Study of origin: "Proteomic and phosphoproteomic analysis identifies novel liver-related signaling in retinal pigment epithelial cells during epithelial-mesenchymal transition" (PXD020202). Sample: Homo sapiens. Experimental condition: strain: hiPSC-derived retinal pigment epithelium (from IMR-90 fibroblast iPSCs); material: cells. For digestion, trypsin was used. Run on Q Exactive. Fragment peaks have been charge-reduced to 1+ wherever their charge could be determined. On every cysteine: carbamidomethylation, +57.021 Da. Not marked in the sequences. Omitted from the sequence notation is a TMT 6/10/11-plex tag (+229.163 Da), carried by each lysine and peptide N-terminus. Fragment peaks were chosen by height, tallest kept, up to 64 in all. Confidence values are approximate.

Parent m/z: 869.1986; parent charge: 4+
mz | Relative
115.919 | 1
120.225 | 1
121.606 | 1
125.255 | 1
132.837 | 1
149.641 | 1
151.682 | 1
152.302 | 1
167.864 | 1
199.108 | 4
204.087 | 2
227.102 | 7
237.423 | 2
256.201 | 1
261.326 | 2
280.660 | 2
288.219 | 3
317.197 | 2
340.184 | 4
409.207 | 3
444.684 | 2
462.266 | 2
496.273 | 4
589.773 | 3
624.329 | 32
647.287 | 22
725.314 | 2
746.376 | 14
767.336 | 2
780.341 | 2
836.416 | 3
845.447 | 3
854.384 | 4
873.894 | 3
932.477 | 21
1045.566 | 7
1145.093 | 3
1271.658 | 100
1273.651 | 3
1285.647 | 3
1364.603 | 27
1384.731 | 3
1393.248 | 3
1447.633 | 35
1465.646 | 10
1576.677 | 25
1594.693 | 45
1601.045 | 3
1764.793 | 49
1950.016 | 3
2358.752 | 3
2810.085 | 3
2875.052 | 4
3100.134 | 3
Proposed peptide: HEQPDNNNDATELGILVIPEISVTNVAGER
Est. probability: 99%
Runners-up: none
Bond coverage: 16 of 29; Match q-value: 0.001; Source protein: Isoform 3 of Hyccin (HYCC1, Q9BYI3-3); Protein positions: 330-359; Order not shown by the fragments: H1-E2, P4-D5, I15-V17, P19-E20, T24-R30
Peaks accounted for: internal PE-CO = 199.108, internal PE = 227.102, internal IPE = 340.184, b2 = 496.273, b8++ = 589.773, b3 = 624.329, b9++ = 647.287, y7 = 746.376, b5 = 836.416, y8 = 845.447, b13++ = 854.384, b14-H2O++ = 873.894, y9 = 932.477, y10 = 1045.566, y12 = 1271.658, b10 = 1364.603, y13 = 1384.731, b11-H2O = 1447.633, b11 = 1465.646, b12-H2O = 1576.677, b12 = 1594.693, b14 = 1764.793